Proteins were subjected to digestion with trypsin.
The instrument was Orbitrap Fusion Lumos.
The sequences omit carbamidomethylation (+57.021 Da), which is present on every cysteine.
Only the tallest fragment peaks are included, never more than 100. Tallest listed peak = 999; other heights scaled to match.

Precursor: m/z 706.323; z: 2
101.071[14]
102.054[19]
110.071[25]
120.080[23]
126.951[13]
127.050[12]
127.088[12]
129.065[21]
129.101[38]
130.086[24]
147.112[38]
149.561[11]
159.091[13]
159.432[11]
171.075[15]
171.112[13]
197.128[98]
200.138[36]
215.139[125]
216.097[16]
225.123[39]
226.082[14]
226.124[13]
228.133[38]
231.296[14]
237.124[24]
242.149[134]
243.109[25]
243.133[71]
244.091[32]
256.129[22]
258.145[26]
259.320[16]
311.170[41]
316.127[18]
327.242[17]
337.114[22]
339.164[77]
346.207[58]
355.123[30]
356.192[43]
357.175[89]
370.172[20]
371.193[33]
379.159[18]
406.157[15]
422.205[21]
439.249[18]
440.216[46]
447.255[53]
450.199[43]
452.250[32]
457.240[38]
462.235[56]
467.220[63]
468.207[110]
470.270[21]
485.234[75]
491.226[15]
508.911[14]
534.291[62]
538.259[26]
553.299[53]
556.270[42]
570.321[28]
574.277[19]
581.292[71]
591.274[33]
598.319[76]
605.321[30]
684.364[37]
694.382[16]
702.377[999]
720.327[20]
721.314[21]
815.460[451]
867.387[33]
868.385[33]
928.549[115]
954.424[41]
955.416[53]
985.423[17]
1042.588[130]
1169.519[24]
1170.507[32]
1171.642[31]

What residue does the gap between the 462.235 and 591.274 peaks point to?
Observed difference: 129.039. Matching residue: glutamate (E). Residue mass: 129.043.

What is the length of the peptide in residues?
11 residues in total.

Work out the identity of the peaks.
147.112: y1, 462.235: y3, 591.274: y4, 720.327: y5, 867.387: y6, 954.424: y7, 1169.519: y9, 243.133: b2, 357.175: b3, 129.101: y1-H2O, 130.086: y1-NH3, 258.145: y2-H2O, 225.123: b2-H2O, 339.164: b3-H2O, 440.216: b4-H2O, 102.054: a1, 215.139: a2, 120.080: imm. F, 159.091: imm. W, 868.385: y6 M+1

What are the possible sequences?
ELNTSFEEWEK (0.99)

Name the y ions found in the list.
y1, y3, y4, y5, y6, y7 and y9.

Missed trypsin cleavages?
The peptide contains none.